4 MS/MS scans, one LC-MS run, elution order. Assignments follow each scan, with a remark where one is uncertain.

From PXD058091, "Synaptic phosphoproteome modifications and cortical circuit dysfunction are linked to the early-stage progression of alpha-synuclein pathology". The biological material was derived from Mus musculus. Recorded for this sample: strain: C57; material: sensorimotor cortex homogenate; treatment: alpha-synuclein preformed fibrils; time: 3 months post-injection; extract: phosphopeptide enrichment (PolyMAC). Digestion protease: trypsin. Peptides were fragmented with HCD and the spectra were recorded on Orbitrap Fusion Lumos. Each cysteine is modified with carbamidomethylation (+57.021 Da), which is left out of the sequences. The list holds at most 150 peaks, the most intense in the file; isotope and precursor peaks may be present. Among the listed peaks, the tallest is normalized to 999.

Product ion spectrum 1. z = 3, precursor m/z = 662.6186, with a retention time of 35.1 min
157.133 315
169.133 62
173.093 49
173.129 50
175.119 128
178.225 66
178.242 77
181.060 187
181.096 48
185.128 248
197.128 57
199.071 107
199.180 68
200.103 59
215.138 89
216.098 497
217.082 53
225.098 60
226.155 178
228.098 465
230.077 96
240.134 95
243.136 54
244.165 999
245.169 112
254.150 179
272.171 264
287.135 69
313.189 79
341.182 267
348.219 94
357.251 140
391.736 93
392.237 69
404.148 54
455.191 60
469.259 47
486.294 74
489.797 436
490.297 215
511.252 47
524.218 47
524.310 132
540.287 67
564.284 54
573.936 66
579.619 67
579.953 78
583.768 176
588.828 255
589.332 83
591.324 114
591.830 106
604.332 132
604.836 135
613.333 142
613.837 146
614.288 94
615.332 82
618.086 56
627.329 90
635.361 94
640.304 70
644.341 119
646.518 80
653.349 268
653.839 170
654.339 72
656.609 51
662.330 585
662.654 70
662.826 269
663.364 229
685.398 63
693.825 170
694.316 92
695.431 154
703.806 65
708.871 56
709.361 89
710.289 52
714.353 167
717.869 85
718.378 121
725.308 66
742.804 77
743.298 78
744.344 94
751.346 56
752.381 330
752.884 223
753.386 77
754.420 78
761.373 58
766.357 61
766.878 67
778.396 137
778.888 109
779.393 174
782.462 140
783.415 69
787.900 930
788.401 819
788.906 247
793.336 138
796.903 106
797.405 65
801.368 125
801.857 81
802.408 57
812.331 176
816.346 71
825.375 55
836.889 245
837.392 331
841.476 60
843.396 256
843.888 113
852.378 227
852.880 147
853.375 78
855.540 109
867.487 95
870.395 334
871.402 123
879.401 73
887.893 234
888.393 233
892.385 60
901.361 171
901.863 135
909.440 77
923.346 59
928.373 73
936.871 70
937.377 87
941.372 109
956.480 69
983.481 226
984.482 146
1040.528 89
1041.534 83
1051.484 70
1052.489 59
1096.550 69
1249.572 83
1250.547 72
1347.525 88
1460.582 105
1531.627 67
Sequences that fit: {"IASETHS[Phospho]EGSEYEELPK": "60%", "IASETHSEGS[Phospho]EYEELPK": "35%"}
Too few site-determining ions to place the modification firmly.
Taxon: Mus musculus
Precursor neutral mass: 1984.834 Da
Annotated peaks (first sequence): y2 (244.165); a2 (157.133); b2 (185.128); y16-H3PO4(2+) (887.893); y16-H3PO4(2+)+i (888.393); y15-H3PO4(2+) (852.378); b3-H2O (254.150); y2-H2O (226.155); y15(2+) (901.361); y12-H3PO4(2+) (693.825); y15-H3PO4(2+)+i (852.880); y3 (357.251); y13(2+) (793.336); y6 (778.396); y15(2+)+i (901.863); y2+i (245.169); y13-H3PO4(2+) (744.344); y11 (1347.525); y16(2+)+i (937.377); y11-H3PO4 (1249.572); y5 (615.332); y15-H3PO4(2+)+2i (853.375); y12(2+) (742.804); y4 (486.294); y16-NH3(2+) (928.373); y16(2+) (936.871); y9 (1051.484); b14-H3PO4 (1531.627); SETH internal (455.191); y9+i (1052.489); y6-NH3 (761.373); precursor-H2O(3+) (656.609); y4-NH3 (469.259)

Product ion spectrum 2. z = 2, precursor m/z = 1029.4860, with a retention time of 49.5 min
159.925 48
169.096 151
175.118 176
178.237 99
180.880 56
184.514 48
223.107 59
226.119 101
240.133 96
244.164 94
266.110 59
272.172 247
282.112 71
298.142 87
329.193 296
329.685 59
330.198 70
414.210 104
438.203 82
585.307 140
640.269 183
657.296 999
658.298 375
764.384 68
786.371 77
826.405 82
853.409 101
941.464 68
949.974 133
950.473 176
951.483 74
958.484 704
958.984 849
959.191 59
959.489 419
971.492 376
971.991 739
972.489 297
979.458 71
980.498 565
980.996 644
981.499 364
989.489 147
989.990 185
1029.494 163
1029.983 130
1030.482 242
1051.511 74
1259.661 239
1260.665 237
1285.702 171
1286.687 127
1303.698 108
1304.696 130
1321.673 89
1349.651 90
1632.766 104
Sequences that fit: {"RAGEQDPVPTPAELTS[Phospho]PGR": "70%", "RAGEQDPVPTPAELT[Phospho]SPGR": "15%"}
Too few site-determining ions to place the modification firmly.
Taxon: Mus musculus
Precursor neutral mass: 2056.957 Da
Annotated peaks (first sequence): b6 (657.296); precursor-H3PO4(2+)+i (980.996); precursor-H3PO4(2+) (980.498); b6+i (658.298); precursor-H3PO4(2+)+2i (981.499); y3 (329.193); b6-NH3 (640.269); b9 (950.473); y1 (175.118); y13-H3PO4+i (1304.696); y13-H3PO4 (1303.698); b4 (414.210); b8 (853.409); PAE internal (298.142); b10 (1051.511); b9+i (951.483); y3+i (330.198)

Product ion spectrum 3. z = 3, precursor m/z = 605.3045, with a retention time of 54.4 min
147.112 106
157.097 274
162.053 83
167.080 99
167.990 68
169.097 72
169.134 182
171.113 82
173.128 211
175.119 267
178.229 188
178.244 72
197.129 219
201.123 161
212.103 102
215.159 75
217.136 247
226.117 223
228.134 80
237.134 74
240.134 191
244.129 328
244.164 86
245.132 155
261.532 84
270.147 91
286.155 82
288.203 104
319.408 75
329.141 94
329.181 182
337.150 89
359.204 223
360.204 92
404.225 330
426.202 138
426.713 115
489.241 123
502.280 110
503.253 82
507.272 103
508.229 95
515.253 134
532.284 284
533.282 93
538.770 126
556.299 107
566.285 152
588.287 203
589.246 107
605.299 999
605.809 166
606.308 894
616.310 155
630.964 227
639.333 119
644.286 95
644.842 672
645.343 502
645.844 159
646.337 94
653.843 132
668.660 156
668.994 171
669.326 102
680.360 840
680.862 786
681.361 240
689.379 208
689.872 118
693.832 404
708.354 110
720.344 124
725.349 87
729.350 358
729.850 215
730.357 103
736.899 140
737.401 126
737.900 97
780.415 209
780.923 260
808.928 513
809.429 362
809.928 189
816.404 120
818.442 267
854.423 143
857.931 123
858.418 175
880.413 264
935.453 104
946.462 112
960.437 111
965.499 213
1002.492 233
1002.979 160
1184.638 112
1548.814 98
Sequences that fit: {"VGSLAGSSVFLNRS[Phospho]PSR": "80%", "VGSLAGS[Phospho]SVFLNRSPSR": "10%", "VGSLAGSS[Phospho]VFLNRSPSR": "10%"}
Too few site-determining ions to place the modification firmly.
Taxon: Mus musculus
Precursor neutral mass: 1812.892 Da
Annotated peaks (first sequence): y13-H3PO4(2+) (680.360); y13-H3PO4(2+)+i (680.862); y16-H3PO4(2+) (808.928); y12(2+) (693.832); y16-H3PO4(2+)+i (809.429); y13(2+) (729.350); b3 (244.129); b2 (157.097); y1 (175.119); y15-H3PO4(2+)+i (780.923); y13-H3PO4(2+)+2i (681.361); b3-H2O (226.117); y3 (359.204); y13(2+)+i (729.850); y15-H3PO4(2+) (780.415); y16-H3PO4(2+)+2i (809.928); GSLA internal (329.181); y14-H3PO4(2+) (736.899); y14-H3PO4(2+)+i (737.401); y13-H2O(2+) (720.344); y13(2+)+2i (730.357); y14-H3PO4(2+)+2i (737.900); y3+i (360.204)

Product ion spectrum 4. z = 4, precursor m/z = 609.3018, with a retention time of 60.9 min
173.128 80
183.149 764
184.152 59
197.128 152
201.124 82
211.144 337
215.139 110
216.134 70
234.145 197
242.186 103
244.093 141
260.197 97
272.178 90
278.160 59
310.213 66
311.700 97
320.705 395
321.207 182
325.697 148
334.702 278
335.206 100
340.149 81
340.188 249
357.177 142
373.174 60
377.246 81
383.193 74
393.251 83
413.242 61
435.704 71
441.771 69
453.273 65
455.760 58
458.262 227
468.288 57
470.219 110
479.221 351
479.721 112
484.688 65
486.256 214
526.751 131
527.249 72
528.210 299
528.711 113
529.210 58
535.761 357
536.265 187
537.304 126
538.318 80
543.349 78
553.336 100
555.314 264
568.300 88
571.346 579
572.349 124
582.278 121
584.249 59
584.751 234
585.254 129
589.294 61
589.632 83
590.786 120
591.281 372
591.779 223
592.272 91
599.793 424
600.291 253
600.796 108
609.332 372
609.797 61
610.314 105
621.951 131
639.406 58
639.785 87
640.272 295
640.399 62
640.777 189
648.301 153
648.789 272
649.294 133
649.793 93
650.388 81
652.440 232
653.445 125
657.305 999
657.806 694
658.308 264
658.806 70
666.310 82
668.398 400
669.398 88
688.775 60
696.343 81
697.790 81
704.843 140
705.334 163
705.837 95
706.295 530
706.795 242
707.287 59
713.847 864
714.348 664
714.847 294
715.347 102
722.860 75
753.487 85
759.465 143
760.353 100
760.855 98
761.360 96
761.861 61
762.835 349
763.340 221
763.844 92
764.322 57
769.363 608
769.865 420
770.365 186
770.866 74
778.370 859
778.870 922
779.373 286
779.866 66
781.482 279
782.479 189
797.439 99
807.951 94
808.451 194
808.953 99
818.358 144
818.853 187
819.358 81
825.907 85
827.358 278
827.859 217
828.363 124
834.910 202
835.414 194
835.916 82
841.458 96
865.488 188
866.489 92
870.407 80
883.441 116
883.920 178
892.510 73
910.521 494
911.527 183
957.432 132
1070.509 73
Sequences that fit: {"IKESLPIELDQLSGRGS[Phospho]CHSK": "75%", "IKESLPIELDQLSGRGSCHS[Phospho]K": "15%", "IKESLPIELDQLS[Phospho]GRGSCHSK": "5%"}
Too few site-determining ions to place the modification firmly.
Taxon: Mus musculus
Precursor neutral mass: 2433.178 Da
Annotated peaks (first sequence): y12-H3PO4(2+) (657.305); y14-H3PO4(2+)+i (778.870); y13-H3PO4(2+) (713.847); y14-H3PO4(2+) (778.370); LP-CO internal (183.149); y12-H3PO4(2+)+i (657.806); y13-H3PO4(2+)+i (714.348); b5 (571.346); y12(2+) (706.295); b8 (910.521); y11-H3PO4(2+) (599.793); b6 (668.398); y10-H3PO4(2+) (535.761); y9-H3PO4(2+) (479.221); y13(2+) (762.835); LP internal (211.144); y9(2+) (528.210); y11-NH3(2+) (640.272); y13-H3PO4(2+)+2i (714.847); y14-H3PO4(2+)+2i (779.373); b7 (781.482); b6(2+) (334.702); y14(2+) (827.358); y12-H3PO4(2+)+2i (658.308); y11-H3PO4(2+)+i (600.291); PIE internal (340.188); y12(2+)+i (706.795); y10(2+) (584.751); b4 (458.262); y13(2+)+i (763.340); y14(2+)+i (827.859); y15-H3PO4(2+) (834.910); y2 (234.145); y15-H3PO4(2+)+i (835.414); b7+i (782.479); y11-NH3(2+)+i (640.777); y14-H2O(2+)+i (818.853); y10-H3PO4(2+)+i (536.265); b8+i (911.527); b6-H2O(2+) (325.697); y14-H2O(2+) (818.358); LDQ internal (357.177); DQ internal (244.093); y9-H3PO4 (957.432); y16(3+) (621.951); y10(2+)+i (585.254); b5+i (572.349); y14(2+)+2i (828.363); y16-H3PO4(2+) (883.441); y9(2+)+i (528.711); y9-H3PO4(2+)+i (479.721); y11-H3PO4(2+)+2i (600.796); b2 (242.186); y13-H3PO4(2+)+3i (715.347); b6(2+)+i (335.206); b5-H2O (553.336); y13(2+)+2i (763.844); PIELD internal (568.300); b6+i (669.398); a7 (753.487); SL internal (201.124); y15-H3PO4(2+)+2i (835.916); b6-H2O (650.388); y14-H2O(2+)+2i (819.358); y8-H3PO4 (870.407); SL-CO internal (173.128); a5 (543.349); b8-H2O (892.510); y10-H3PO4 (1070.509); y8-H3PO4(2+) (435.704); y2-H2O (216.134); y12-H3PO4(2+)+3i (658.806); y8(2+) (484.688); LPIE internal (453.273); a6 (640.399); LP-CO internal+i (184.152); y9(2+)+2i (529.210)